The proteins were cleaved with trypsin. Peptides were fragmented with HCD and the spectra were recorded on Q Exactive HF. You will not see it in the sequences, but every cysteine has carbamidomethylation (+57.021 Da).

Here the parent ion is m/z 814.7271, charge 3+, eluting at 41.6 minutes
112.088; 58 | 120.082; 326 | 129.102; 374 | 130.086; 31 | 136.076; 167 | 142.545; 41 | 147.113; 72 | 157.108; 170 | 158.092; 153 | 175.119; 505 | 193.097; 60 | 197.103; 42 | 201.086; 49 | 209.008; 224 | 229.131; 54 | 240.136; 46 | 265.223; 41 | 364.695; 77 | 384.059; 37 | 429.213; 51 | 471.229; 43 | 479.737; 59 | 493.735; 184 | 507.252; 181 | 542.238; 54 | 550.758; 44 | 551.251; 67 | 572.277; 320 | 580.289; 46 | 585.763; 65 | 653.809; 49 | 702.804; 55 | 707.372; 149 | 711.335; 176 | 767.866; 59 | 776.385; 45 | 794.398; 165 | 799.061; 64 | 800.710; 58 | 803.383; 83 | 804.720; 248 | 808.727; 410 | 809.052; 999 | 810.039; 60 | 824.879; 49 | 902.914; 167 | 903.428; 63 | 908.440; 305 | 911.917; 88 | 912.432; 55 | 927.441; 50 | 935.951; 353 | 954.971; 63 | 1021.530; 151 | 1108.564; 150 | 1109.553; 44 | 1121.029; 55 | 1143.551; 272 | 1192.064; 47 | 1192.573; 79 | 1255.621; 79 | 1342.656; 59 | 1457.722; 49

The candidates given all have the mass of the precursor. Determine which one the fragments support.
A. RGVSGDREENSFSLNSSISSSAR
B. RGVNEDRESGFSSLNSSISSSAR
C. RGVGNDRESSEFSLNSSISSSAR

Answer: A (RGVSGDREENSFSLNSSISSSAR). A count of matched b and y ions gives 21 for A, 14 for B and 13 for C.

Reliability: 99%
Peak annotations:
m/z 175.12: y1
m/z 507.25: y5
m/z 707.37: y7
m/z 794.40: y8
m/z 908.44: y9
m/z 1021.53: y10
m/z 1108.56: y11
m/z 1255.62: y12
m/z 1342.66: y13
m/z 935.95: y17++
m/z 1143.55: y22++
m/z 229.13: b5++
m/z 572.28: b6
m/z 364.70: b7++
m/z 429.21: b8++
m/z 493.74: b9++
m/z 550.76: b10++
m/z 711.34: b13++
m/z 767.87: b14++
m/z 824.88: b15++
m/z 911.92: b17++
m/z 157.11: y1-H2O
m/z 158.09: y1-NH3
m/z 776.39: y8-H2O
m/z 927.44: y17-NH3++
m/z 197.10: b2-NH3
m/z 542.24: b10-NH3++
m/z 585.76: b11-NH3++
m/z 702.80: b13-NH3++
m/z 902.91: b17-H2O++
m/z 808.73: p-H2O+++
m/z 809.05: p-NH3+++
m/z 112.09: imm(R-NH3)
m/z 120.08: imm(F)